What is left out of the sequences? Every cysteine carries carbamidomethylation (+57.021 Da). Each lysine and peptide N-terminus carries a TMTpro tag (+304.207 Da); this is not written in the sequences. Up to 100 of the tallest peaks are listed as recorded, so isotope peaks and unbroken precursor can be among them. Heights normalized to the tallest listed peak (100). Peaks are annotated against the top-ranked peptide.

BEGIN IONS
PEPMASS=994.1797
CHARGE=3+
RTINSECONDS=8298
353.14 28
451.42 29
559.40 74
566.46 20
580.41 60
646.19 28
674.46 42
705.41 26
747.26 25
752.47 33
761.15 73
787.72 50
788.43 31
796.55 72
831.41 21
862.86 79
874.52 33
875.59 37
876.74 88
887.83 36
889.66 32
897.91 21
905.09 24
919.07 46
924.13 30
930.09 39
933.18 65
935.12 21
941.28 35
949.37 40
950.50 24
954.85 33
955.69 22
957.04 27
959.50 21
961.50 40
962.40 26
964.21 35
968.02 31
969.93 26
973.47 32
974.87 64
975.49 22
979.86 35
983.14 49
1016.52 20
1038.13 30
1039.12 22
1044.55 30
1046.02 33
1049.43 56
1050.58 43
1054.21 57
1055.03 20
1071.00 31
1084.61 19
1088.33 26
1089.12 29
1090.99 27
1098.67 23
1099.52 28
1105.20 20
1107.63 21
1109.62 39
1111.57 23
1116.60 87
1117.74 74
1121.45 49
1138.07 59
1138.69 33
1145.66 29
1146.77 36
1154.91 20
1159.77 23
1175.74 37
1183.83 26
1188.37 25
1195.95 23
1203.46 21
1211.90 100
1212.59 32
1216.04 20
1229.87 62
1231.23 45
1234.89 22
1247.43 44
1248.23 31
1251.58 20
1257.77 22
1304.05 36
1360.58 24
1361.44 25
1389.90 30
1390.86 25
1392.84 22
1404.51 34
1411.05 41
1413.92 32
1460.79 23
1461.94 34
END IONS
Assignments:
559.40  y(5)
674.46  y(6) +D
787.72  y(7) +L
874.52  y(8) +S
1116.60  y(10) +NQ
1229.87  y(11) +L
1389.90  y(12) +C
1460.79  y(13) +A
975.49  y(17)^2
1138.69  y(20)^2 +IVN
705.41  b(3) +RED
1159.77  b(7)
580.41  b(7)^2
646.19  b(8)^2 +M
761.15  b(10)^2 +TE
796.55  b(11)^2 +A
876.74  b(12)^2 +C
933.18  b(13)^2 +L
1054.21  b(15)^2 +NQ
1211.90  b(18)^2 +SLD
1247.43  b(19)^2 +A
1304.05  b(20)^2 +L
1360.58  b(21)^2 +L
1098.67  y(10)-H2O
924.13  b(13)-H2O^2
1117.74  y(10) iso1
1390.86  y(12) iso1
Proposed peptides:
1) REDIVNQMTEACLNQSLDALLSR (confidence 99%)
Modifications: only the fixed ones
Molecular formula: C117[13C]7H211N35[15N]2O43S2
Monoisotopic mass: 2979.5078 Da
Matched intensity: 36%
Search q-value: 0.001
Protein: Receptor-interacting serine/threonine-protein kinase 2 (RIPK2, O43353)
Position in protein: 444-466
Measured neutral mass: 2979.517 Da
Order taken from the database: R1-D3, I4-N6, T9-E10, N14-Q15, S22-R23

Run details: The sample was sourced from Homo sapiens. The sample: strain: Ramos; material: cells. Cleaved with trypsin. Dissociation method: CID. Expect fragment mass errors of up to 0.5 m/z.